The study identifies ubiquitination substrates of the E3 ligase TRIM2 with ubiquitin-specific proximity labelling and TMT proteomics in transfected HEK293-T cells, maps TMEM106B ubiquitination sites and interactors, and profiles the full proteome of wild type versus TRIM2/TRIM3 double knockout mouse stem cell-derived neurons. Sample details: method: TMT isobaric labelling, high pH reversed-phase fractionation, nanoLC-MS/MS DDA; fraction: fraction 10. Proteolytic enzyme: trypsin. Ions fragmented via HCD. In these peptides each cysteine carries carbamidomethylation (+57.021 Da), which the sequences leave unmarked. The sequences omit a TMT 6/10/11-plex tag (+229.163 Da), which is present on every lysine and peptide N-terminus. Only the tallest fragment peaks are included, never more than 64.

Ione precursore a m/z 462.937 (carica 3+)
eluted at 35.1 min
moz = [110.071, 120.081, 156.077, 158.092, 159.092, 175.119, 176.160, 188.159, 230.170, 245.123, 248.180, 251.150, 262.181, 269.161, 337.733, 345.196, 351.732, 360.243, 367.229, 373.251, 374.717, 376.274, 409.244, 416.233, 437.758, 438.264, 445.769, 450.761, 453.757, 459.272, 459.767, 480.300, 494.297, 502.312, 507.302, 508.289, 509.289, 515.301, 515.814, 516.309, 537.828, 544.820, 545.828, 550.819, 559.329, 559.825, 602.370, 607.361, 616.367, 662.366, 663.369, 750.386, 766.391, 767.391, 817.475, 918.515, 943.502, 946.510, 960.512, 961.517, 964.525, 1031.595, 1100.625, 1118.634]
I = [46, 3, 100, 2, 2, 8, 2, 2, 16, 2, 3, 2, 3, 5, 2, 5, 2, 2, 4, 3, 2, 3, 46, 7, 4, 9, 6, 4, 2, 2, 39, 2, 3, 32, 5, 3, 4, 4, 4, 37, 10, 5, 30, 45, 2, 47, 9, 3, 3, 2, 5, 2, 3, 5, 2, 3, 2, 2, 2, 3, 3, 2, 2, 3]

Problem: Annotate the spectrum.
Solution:
y1+	156.077
y2+	269.161
b1+	345.196
b2++	351.732
b3+	817.475
b3++	409.244
b4++	459.767
b5++	516.309
b6+	1118.634
b6++	559.825
b7++	616.367
y2-H2O+	251.150
b4-H2O++	450.761
b5-H2O++	507.302
b6-H2O+	1100.625
b6-H2O++	550.819
b7-H2O++	607.361
Imm-H	110.071
tag ion	230.170

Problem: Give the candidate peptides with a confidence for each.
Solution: DKDTLSIH (confidence 0.99)

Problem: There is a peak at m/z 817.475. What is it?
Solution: Identity of m/z 817.475: b3+ - the first 3 residues (DKD), charge 1+.

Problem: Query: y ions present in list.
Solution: y1 and y2.

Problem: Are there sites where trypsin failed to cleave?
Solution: missed=1; after K2.